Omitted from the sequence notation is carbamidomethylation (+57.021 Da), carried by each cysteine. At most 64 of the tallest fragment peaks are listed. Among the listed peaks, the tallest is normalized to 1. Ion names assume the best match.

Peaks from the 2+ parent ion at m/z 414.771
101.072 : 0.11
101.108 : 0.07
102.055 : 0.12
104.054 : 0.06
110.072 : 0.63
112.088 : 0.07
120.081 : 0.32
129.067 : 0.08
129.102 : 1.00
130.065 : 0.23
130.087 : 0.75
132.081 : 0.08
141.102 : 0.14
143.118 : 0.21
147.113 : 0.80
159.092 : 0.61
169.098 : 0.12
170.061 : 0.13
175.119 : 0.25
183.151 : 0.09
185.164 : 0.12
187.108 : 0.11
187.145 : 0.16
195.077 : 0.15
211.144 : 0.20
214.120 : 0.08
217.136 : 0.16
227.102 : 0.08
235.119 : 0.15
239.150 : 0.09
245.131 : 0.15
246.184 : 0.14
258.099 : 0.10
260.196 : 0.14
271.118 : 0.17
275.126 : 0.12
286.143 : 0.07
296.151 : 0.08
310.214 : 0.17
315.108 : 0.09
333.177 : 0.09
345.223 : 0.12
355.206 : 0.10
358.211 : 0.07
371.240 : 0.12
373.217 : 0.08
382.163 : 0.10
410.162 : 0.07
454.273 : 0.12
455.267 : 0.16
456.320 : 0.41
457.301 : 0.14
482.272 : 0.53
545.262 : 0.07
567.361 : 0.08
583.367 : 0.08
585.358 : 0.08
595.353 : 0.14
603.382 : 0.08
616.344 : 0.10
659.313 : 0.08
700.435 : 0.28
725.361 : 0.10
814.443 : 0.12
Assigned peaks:
ion	m/z
y1	147.11
y2	246.18
y4	456.32
y5	603.38
y6	700.44
b3	373.22
b5	583.37
y1-H2O	129.10
y1-NH3	130.09
b3-H2O	355.21
a1	101.11
a3	345.22
int. PLV	310.21
int. FPL	358.21
int. PFPL	455.27
immonium F	120.08
Matches:
  KPFPLVK - weak
Measured neutral mass: 827.527 Da

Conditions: The biological material was derived from Rattus norvegicus. Enzyme: trypsin. For these measurements the instrument was Q Exactive HF-X. Fragment m/z values are singly charged equivalents where a charge could be assigned, and as recorded otherwise.